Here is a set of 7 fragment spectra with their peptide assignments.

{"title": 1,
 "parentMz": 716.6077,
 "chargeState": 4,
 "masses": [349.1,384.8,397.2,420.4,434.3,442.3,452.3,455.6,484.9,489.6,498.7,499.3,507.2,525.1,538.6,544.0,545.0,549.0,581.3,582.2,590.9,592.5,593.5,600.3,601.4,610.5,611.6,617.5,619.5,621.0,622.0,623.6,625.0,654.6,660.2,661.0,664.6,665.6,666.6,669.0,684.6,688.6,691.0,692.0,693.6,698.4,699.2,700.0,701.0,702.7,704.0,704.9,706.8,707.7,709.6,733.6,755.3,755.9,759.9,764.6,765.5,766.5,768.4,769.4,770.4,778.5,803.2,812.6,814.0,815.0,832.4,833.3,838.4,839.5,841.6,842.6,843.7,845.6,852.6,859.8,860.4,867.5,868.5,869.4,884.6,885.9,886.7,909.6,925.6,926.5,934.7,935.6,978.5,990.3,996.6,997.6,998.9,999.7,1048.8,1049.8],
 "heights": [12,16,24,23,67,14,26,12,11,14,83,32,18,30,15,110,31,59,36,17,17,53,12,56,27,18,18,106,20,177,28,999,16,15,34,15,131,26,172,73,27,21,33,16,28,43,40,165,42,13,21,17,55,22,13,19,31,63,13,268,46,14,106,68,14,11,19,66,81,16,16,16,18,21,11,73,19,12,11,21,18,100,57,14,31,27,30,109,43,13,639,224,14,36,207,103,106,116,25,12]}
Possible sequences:
1. SAKPSEPAVEPSGVEASGSGEAPAEAAKPR [99%]
Taxon: Chlamydomonas reinhardtii
Peaks accounted for: 623.6 -> y20 3+, 934.7 -> y20 2+, 764.6 -> y16 2+, 996.6 -> b10, 621.0 -> y13 2+, 666.6 -> y21 3+, 700.0 -> y15 2+, 664.6 -> y14 2+, 768.4 -> b8, 998.9 -> y21 2+, 997.6 -> b10 13C, 867.5 -> b9, 498.7 -> b10 2+, 814.0 -> y17 2+, 842.6 -> y18 2+, 769.4 -> b8 13C, 812.6 -> b17 2+, 868.5 -> b9 13C, 600.3 -> b6, 884.6 -> b19 2+, 601.4 -> b6 13C

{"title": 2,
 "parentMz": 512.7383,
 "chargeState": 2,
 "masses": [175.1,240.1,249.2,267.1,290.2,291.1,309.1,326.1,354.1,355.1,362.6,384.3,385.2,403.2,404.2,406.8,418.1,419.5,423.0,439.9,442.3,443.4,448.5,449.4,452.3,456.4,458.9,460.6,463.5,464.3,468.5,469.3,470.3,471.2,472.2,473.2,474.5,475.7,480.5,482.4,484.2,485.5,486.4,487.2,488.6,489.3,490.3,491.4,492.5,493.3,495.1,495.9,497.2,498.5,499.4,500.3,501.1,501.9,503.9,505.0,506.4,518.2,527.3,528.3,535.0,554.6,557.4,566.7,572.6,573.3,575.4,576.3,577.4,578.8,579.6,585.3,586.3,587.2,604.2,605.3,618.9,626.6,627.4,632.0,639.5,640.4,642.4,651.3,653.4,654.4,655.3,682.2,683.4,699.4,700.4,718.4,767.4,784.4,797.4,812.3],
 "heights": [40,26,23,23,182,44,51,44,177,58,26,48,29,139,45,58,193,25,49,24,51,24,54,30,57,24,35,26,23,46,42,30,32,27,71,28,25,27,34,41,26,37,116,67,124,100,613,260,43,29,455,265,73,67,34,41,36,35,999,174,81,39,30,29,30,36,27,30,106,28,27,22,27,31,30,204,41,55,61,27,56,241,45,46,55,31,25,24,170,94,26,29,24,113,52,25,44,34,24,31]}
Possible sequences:
1. EGANYSIDR [99%]
Taxon: Chlamydomonas reinhardtii
Peaks accounted for: 503.9 -> precursor-H2O 2+, 490.3 -> y4, 491.4 -> y4 13C, 290.2 -> y2, 354.1 -> b4-H2O, 653.4 -> y5, 403.2 -> y3, 654.4 -> y5 13C, 404.2 -> y3 13C, 767.4 -> y6, 175.1 -> y1, 240.1 -> b3-H2O, 718.4 -> b7-NH3

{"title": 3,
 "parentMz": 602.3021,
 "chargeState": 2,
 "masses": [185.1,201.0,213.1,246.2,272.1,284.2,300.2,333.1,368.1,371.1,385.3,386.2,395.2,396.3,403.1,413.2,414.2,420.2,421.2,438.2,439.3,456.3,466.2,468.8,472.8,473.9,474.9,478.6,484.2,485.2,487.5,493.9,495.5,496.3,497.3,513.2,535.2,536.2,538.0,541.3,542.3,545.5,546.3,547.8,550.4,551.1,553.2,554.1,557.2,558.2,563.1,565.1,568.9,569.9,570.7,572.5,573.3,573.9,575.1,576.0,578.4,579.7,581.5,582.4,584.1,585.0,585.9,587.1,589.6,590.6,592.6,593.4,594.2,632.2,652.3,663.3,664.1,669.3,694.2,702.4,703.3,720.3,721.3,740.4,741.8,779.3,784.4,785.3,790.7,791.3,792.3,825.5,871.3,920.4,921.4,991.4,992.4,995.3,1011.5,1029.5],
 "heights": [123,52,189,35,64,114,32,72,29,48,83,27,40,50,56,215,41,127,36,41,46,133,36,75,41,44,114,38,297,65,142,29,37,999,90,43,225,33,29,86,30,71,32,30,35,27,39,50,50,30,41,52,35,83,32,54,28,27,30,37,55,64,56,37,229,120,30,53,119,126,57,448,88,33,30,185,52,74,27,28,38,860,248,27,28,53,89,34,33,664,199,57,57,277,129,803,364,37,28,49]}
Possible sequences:
1. LVAEAGQDSSAR [99%]
Taxon: Chlamydomonas reinhardtii
Peaks accounted for: 496.3 -> y10 2+, 720.3 -> y7, 991.4 -> y10, 791.3 -> y8, 593.4 -> precursor-H2O 2+, 992.4 -> y10 13C, 484.2 -> b5, 920.4 -> y9, 721.3 -> y7 13C, 535.2 -> y5, 413.2 -> b4, 792.3 -> y8 13C, 213.1 -> b2, 663.3 -> y6, 456.3 -> a5, 921.4 -> y9 13C, 420.2 -> y4, 185.1 -> a2, 284.2 -> b3, 784.4 -> b8, 541.3 -> b6, 385.3 -> a4, 669.3 -> b7, 333.1 -> y3, 485.2 -> b5 13C, 664.1 -> y6 13C, 1029.5 -> b11, 414.2 -> b4 13C, 395.2 -> b4-H2O, 421.2 -> y4 13C, 466.2 -> b5-H2O, 246.2 -> y2, 785.3 -> b8 13C, 536.2 -> y5 13C, 542.3 -> b6 13C, 652.3 -> b7-NH3, 1011.5 -> b11-H2O, 702.4 -> y7-H2O

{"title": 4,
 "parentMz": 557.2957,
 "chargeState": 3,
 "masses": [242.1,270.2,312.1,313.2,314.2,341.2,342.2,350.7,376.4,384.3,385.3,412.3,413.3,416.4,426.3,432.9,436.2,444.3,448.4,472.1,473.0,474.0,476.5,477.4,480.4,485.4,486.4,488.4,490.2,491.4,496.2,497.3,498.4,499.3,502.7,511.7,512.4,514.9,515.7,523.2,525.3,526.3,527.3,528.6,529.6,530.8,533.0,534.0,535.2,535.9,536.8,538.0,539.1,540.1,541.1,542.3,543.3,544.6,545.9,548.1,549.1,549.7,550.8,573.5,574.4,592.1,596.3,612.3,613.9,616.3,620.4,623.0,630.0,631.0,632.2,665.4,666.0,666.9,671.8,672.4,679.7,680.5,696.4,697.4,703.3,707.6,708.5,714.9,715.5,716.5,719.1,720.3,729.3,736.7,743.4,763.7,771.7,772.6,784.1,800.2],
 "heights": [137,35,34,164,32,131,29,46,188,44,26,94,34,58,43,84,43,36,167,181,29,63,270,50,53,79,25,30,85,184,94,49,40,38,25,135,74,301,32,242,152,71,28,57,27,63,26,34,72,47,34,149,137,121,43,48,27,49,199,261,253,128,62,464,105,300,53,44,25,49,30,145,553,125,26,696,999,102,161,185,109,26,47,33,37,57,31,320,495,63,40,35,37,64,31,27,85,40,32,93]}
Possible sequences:
1. AGLVALAQDMPDNAKR [99%]
Taxon: Chlamydomonas reinhardtii
Peaks accounted for: 665.4 -> y12 2+, 630.0 -> y11 2+, 573.5 -> y10 2+, 714.9 -> y13 2+, 514.9 -> y14 3+, 592.1 -> b12 2+, 525.3 -> b6, 538.0 -> y9 2+, 242.1 -> b3, 341.2 -> b4, 412.3 -> b5, 800.2 -> y15 2+, 771.7 -> y14 2+, 526.3 -> b6 13C, 596.3 -> b7, 413.3 -> b5 13C

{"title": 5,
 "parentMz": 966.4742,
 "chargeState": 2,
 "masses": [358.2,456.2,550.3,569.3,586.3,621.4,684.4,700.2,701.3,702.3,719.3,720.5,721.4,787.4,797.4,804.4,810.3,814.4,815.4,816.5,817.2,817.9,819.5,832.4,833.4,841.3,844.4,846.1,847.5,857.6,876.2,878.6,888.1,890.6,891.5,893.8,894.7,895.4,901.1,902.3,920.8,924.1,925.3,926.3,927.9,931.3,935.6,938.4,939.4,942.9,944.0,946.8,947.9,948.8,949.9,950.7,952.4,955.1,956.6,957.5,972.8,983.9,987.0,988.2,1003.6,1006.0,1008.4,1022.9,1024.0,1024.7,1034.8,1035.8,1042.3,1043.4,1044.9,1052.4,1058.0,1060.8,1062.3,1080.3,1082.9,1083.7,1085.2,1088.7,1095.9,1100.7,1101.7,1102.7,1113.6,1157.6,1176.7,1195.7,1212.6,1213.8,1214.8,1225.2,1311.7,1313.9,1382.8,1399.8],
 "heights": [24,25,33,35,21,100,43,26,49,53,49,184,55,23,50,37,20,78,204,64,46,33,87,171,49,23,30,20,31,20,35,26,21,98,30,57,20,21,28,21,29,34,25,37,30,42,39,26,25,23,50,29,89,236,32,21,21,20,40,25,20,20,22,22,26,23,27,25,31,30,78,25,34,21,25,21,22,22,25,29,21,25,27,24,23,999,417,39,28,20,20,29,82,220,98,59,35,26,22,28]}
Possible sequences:
1. MDDNGWIPLAVVANFNR [99%]
Taxon: Chlamydomonas reinhardtii
Peaks accounted for: 1100.7 -> y10, 1101.7 -> y10 13C, 1213.8 -> y11, 815.4 -> b7-NH3, 720.5 -> y6, 832.4 -> b7, 621.4 -> y5, 890.6 -> y8, 1214.8 -> y11 13C, 819.5 -> y7, 1212.6 -> b11, 814.4 -> b7-H2O, 816.5 -> b7-NH3 13C, 721.4 -> y6 13C, 702.3 -> b6-NH3, 719.3 -> b6, 701.3 -> b6-H2O, 833.4 -> b7 13C, 804.4 -> a7, 1311.7 -> b12, 550.3 -> y4, 891.5 -> y8 13C, 1399.8 -> y12, 1113.6 -> b10, 1003.6 -> y9, 1083.7 -> y10-NH3

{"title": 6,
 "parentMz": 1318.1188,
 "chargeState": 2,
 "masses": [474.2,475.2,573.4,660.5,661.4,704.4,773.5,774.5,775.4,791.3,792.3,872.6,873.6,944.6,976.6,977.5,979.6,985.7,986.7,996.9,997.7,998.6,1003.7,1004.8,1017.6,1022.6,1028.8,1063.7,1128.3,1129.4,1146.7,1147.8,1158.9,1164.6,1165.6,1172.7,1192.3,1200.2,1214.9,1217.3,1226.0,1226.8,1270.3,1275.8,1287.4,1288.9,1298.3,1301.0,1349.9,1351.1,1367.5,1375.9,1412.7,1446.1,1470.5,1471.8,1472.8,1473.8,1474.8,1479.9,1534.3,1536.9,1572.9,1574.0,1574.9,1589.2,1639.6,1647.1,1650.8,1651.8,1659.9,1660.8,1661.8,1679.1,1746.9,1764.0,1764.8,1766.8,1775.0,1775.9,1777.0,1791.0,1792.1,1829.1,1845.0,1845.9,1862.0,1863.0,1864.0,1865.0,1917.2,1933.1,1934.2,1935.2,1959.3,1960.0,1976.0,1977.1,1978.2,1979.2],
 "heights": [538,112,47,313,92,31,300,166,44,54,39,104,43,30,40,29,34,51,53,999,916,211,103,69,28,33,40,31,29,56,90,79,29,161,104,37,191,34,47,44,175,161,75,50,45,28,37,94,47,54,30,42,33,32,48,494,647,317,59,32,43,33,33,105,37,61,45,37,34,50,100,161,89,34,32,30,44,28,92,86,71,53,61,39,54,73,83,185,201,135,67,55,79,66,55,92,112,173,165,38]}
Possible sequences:
1. GQPVYSAASDSTPC[Carbamidomethyl]GGDLVISVPSDR [99%]
Peaks accounted for: 474.2 -> y4, 1471.8 -> y14, 660.5 -> y6, 773.5 -> y7, 1864.0 -> b19 13C, 1863.0 -> b19, 1226.0 -> y24 2+, 774.5 -> b8, 1164.6 -> b12, 475.2 -> y4 13C, 1976.0 -> b20, 1165.6 -> b12 13C, 872.6 -> y8, 1659.9 -> y16, 661.4 -> y6 13C, 1775.0 -> y17, 1146.7 -> b12-H2O, 1775.9 -> y17 13C, 1862.0 -> y18, 1147.8 -> b12-H2O 13C, 1934.2 -> y19 13C, 1845.9 -> b19-NH3, 1933.1 -> y19, 985.7 -> y9, 573.4 -> y5, 775.4 -> b8 13C, 873.6 -> y8 13C, 976.6 -> b10, 1650.8 -> b17, 1572.9 -> y15, 1746.9 -> b18-NH3, 1063.7 -> b11, 1764.0 -> b18, 977.5 -> b10 13C

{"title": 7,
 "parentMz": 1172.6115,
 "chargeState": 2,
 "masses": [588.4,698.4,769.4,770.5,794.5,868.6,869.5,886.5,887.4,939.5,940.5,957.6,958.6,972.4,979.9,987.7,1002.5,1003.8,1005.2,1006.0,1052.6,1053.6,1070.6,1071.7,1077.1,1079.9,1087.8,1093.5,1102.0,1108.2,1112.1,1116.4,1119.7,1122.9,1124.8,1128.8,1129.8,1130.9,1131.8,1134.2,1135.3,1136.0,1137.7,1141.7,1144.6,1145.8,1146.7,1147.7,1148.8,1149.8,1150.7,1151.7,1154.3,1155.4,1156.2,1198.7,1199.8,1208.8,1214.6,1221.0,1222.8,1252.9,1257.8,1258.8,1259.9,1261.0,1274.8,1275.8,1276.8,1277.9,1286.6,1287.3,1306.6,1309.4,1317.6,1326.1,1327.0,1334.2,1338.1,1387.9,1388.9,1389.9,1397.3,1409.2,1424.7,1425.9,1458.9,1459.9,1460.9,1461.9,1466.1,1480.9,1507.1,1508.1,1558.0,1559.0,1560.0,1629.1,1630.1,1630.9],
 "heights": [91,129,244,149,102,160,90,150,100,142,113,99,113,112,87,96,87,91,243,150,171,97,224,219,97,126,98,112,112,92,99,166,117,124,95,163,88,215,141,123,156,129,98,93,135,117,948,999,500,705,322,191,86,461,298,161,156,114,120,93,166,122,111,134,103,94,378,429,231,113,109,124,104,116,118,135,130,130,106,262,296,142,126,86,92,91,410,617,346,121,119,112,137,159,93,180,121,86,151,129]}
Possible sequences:
1. SVEGDEVAVALQPLAAWFTVNK [90%]
Taxon: Chlamydomonas reinhardtii
Peaks accounted for: 1146.7 -> y10, 1458.9 -> y13, 1274.8 -> y11, 1387.9 -> y12, 769.4 -> b8-H2O, 1070.6 -> b11, 1052.6 -> b11-H2O, 1198.7 -> b12, 868.6 -> b9-H2O, 886.5 -> b9, 770.5 -> b8-H2O 13C, 939.5 -> b10-H2O, 698.4 -> b7-H2O, 794.5 -> y6, 887.4 -> b9 13C, 957.6 -> b10, 1053.6 -> b11-H2O 13C, 1558.0 -> y14, 869.5 -> b9-H2O 13C, 1629.1 -> y15

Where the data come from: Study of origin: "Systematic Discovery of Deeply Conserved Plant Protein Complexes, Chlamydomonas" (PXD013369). The origin of the sample is Chlamydomonas reinhardtii. Co-fractionation mass spectrometry (CF-MS) of Chlamydomonas reinhardtii native protein extracts, used to find conserved plant protein complexes. Whole-organism extract of strain UTEX 90 was separated by size exclusion and by ion exchange chromatography. An attempted nuclear extract of the cell-wall-less strain UTEX 2337 was separated by size exclusion. Each fraction was analysed by LC-MS/MS. Cleavage enzyme: trypsin. Fragments were measured at unit resolution, so match them within 0.5 m/z.